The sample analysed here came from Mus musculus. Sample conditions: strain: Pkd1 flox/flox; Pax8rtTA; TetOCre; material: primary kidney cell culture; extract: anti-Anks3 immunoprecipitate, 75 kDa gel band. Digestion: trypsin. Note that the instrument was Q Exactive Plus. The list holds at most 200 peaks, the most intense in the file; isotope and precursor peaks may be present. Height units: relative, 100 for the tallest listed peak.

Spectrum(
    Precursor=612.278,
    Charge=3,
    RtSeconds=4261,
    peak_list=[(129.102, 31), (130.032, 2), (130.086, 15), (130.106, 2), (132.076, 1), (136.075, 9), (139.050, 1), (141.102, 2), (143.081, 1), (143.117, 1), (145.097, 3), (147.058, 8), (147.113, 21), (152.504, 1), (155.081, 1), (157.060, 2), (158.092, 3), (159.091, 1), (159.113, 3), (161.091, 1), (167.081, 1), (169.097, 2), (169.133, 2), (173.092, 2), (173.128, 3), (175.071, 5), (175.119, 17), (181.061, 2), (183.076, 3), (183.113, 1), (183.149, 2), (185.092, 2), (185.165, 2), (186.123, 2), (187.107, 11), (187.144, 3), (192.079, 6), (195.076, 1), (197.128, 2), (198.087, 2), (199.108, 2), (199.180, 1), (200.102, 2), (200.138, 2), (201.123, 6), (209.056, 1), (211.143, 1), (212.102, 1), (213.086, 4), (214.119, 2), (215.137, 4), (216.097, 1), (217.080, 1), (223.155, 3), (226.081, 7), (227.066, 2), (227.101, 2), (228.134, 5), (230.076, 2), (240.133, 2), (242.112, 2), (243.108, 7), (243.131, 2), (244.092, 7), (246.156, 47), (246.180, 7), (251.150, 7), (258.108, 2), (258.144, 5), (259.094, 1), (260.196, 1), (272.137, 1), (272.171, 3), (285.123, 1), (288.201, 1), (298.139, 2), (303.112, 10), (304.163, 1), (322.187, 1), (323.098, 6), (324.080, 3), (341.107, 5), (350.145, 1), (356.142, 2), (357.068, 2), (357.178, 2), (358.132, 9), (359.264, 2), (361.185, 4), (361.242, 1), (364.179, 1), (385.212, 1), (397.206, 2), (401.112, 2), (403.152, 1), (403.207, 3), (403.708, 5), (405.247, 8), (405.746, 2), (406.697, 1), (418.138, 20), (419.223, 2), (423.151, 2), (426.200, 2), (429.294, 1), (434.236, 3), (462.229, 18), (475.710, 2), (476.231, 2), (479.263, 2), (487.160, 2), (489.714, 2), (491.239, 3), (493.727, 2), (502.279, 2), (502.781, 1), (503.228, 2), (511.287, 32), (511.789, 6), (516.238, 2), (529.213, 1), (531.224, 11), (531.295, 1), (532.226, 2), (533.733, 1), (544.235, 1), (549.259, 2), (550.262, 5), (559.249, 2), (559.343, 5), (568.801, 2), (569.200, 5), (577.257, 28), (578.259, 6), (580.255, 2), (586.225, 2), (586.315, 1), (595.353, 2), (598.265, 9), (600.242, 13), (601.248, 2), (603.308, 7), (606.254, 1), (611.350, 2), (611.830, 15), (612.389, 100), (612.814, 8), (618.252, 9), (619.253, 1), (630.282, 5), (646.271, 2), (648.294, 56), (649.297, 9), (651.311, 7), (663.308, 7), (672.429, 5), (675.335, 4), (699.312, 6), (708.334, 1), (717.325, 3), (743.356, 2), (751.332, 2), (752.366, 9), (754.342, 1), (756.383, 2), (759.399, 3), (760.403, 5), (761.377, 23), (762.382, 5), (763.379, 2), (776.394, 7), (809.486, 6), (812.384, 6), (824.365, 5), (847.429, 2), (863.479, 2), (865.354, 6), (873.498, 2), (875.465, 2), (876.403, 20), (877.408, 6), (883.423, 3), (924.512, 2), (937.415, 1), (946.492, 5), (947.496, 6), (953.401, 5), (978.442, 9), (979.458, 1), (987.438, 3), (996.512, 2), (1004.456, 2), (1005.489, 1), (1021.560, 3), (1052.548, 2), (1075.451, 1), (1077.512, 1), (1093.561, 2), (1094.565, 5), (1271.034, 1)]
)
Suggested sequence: C(+71.04)QDLSVNQDLADTDAR [likely]
Precursor neutral mass: 1833.812 Da
Peak annotations:
* 147.058 = a1
* 158.092 = y1-NH3
* 159.113 = int(SV-CO)
* 169.097 = int(SV-H2O)
* 173.128 = int(LS-CO)
* 175.119 = y1
* 183.113 = int(LS-H2O)
* 186.123 = int(VN-CO)
* 187.107 = int(SV)
* 201.123 = int(LS)
* 214.119 = int(VN)
* 216.097 = int(QD-CO)
* 217.080 = int(DT)
* 243.108 = int(NQ)
* 244.092 = int(QD)
* 246.156 = y2
* 303.112 = b2
* 357.178 = int(QDL)
* 358.132 = int(NQD)
* 361.185 = y3
* 401.112 = b3-NH3
* 418.138 = b3
* 462.229 = y4
* 493.727 = y9-H2O(2+)
* 503.228 = a4
* 531.224 = b4
* 532.226 = b4 M+1
* 559.249 = y5-H2O
* 577.257 = y5
* 578.259 = y5 M+1
* 600.242 = b5-H2O
* 601.248 = b5-H2O M+1
* 618.252 = b5
* 619.253 = b5 M+1
* 630.282 = y6-H2O
* 648.294 = y6
* 649.297 = y6 M+1
* 699.312 = b6-H2O
* 717.325 = b6
* 761.377 = y7
* 762.382 = y7 M+1
* 763.379 = y7 M+2
* 876.403 = y8
* 877.408 = y8 M+1
* 987.438 = y9-NH3
* 1004.456 = y9